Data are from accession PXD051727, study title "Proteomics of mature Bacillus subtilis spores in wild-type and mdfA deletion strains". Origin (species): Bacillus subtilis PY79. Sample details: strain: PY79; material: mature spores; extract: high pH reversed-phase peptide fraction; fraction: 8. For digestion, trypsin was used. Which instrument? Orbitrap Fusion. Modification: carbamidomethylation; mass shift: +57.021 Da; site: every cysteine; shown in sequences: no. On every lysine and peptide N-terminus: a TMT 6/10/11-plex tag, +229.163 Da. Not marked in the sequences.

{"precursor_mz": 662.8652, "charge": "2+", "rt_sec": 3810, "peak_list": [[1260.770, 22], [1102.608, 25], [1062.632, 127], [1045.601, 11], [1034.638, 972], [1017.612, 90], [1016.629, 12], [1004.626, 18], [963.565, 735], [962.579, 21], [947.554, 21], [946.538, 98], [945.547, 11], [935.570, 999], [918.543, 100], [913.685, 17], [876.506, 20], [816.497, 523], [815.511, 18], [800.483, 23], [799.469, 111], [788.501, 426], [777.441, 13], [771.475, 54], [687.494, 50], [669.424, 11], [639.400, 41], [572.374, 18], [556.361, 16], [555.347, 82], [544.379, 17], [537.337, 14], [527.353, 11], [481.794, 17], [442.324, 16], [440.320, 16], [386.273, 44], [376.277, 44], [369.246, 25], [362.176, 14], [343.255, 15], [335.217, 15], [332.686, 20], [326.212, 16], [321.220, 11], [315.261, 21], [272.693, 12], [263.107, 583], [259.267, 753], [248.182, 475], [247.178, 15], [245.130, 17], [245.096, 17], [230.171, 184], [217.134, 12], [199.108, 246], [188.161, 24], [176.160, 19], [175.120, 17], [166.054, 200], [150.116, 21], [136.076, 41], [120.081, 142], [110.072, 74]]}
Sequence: RVSPFFVPM[+15.9949]
How sure: 99%
Modified residues: oxidation on M9 | Formula: C60[13C]4H98N13[15N]O14S | Bond coverage: 7 of 8 | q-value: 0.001 | From protein: 3-oxoacyl-[acyl-carrier-protein] synthase 2 (fabF, O34340) | Position in protein: 129-137 | Neutral mass: 1323.716 Da | Order not fixed by the main ion series: V2-S3
Peak assignments: imm F (120.081) | y1 (166.054) | y2-CH4SO (199.108) | tag ion (230.171) | y2-H2O (245.096) | y2 (263.107) | b4-H2O^2 (326.212) | b4^2 (335.217) | y3 (362.176) | b1 (386.273) | a3 (544.379) | b3-NH3 (555.347) | b3 (572.374) | b4 (669.424) | a5 (788.501) | b5-NH3 (799.469) | b5 (816.497) | a6 (935.570) | b6-H2O (945.547) | b6-NH3 (946.538) | b6 (963.565) | a7 (1034.638) | b7-NH3 (1045.601) | b7 (1062.632)